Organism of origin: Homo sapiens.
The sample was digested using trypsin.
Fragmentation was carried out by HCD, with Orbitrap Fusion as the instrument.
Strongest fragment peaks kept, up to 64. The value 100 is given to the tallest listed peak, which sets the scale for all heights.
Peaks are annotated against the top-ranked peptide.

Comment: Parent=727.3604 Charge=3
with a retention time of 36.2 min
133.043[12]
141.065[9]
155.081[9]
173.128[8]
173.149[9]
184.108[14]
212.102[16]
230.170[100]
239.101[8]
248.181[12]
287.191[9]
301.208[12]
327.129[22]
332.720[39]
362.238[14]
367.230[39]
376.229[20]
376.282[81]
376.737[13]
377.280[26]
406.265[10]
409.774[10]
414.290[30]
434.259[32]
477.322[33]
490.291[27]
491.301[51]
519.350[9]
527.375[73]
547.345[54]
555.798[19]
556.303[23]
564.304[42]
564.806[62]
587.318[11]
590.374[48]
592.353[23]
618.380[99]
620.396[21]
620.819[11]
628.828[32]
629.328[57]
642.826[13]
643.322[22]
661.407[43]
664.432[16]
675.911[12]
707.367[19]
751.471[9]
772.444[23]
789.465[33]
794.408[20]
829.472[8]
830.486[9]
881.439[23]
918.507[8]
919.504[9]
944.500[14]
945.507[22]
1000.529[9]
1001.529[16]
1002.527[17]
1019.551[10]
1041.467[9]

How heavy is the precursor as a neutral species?
2179.059 Da, from (m/z − 1.00728) × 3.

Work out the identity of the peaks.
y2+ 477.322
y3+ 592.353
y5+ 794.408
y6+ 881.439
y7+ 1041.467
b1+ 301.208
b2+ 414.290
b3+ 527.375
b4+ 664.432
b4++ 332.720
b5+ 751.471
b7++ 490.291
b5-H2O++ 367.230
immonium C(cam) 133.043
intact tag 230.170

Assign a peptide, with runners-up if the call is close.
- (+229.16)-AILHSIDC(+57.02)C(+57.02)SSDDTK(+229.16) (99%)

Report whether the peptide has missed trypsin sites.
None.

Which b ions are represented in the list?
b1, b2, b3, b4, b5 and b7.

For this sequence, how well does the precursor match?
-2.8 ppm, based on a calculated m/z of 727.3624.